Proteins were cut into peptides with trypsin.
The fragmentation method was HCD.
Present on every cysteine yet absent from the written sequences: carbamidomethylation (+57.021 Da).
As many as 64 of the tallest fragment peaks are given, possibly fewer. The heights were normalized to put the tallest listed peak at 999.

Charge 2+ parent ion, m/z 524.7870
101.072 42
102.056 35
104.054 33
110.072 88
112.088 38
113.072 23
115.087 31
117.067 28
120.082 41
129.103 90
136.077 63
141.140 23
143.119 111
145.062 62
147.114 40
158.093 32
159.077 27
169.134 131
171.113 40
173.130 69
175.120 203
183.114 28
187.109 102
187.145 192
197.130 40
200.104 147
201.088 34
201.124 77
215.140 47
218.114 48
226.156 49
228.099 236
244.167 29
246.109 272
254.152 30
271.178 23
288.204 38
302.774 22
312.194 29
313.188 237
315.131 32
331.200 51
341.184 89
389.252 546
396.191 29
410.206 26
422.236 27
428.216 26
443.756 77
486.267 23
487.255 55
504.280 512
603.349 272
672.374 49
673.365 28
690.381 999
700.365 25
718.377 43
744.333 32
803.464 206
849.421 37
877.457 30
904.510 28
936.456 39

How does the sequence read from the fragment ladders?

For precursor m/z 524.7870 and charge 2+: neutral mass 1047.559 Da.

y ions in order from the C-terminus, measured from water plus a proton (19.018):
y1 175.120: +156.102 = R
y2 288.204: +113.084 = L/I
y3 389.252: +101.048 = T
y4 504.280: +115.028 = a mass that would fit D
y5 603.349: +99.069 = V
y6 690.381: +87.032 = S
y7 803.464: +113.083 = L/I
y8 904.510: +101.046 = T
The whole peptide (MH+) lies 144.06 above the last y ion, matching possibly G + S (order not shown)

The b ions, taken from the N-terminus, build up from a proton (1.007):
b2 145.062: +144.055 = possibly G + S (order not shown)
b3 246.109: +101.047 = T

These steps get as far as [144.055]TLSV[115.028]TLR, leaving the gaps open. I and L are not distinguished.

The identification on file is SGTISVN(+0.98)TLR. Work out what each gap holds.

144.055 = SG (calculated 144.053)
115.028 = N(+0.98) (calculated 115.027)
Peptide mass: 1047.556 Da (calculated).

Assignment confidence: confident, 99%
Ions assigned: immonium R-NH3 112.088, a2+ 117.067, b2+ 145.062, y1-NH3+ 158.093, GT internal 159.077, IS-CO internal 173.130, y1+ 175.120, IS-H2O internal 183.114, SV internal 187.109, TI-CO internal 187.145, TI-H2O internal 197.130, IS internal 201.124, TI internal 215.140, a3+ 218.114, b3-H2O+ 228.099, b3+ 246.109, y2-NH3+ 271.178, y2+ 288.204, b4-H2O+ 341.184, y3+ 389.252, b5-H2O+ 428.216, y8-H2O++ 443.756, y4-H2O+ 486.267, y4-NH3+ 487.255, y4+ 504.280, y5+ 603.349, y6-H2O+ 672.374, y6+ 690.381, y7+ 803.464, y8+ 904.510